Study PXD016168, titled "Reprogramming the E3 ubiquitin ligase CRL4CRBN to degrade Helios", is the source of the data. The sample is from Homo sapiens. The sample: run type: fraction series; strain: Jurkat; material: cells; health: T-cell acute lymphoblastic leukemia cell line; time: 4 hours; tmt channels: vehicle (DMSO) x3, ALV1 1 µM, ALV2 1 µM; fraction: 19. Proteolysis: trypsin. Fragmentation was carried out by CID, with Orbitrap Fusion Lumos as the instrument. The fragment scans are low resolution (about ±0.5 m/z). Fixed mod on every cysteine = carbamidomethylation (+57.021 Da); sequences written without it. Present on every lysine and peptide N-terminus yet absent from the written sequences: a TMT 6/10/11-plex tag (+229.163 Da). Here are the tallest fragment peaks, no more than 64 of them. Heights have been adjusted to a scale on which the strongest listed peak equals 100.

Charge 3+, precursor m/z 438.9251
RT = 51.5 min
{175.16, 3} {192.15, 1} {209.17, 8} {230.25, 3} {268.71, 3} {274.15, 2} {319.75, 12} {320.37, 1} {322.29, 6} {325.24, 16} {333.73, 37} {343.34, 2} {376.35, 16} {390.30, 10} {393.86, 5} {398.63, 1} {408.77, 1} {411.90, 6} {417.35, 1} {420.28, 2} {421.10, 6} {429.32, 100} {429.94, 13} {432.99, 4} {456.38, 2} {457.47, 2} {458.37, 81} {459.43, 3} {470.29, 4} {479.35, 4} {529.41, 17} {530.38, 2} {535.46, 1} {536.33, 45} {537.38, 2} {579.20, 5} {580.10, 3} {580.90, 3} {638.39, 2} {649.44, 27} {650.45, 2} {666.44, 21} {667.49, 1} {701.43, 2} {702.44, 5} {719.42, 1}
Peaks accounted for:
m/z 376.35: y1
m/z 536.33: y2
m/z 268.71: y2(2+)
m/z 649.44: y3
m/z 393.86: y4(2+)
m/z 429.32: y5(2+)
m/z 458.37: b2
m/z 529.41: b3
m/z 666.44: b4
m/z 333.73: b4(2+)
m/z 390.30: b5(2+)
m/z 470.29: b6(2+)
m/z 459.43: b2 13C
m/z 530.38: b3 13C
m/z 537.38: y2 13C
m/z 650.45: y3 13C
m/z 667.49: b4 13C
Peptide: LDAHLCK
Estimated confidence: confident
PTMs: only the fixed ones
Formula: C52[13C]8H101N13[15N]2O15S
Calculated mass: 1313.7531 Da
Precursor error: +0.3 ppm
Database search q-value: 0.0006
Taxon: Homo sapiens
Measured neutral mass: 1313.753 Da
Residues whose order the peaks leave open: L1-D2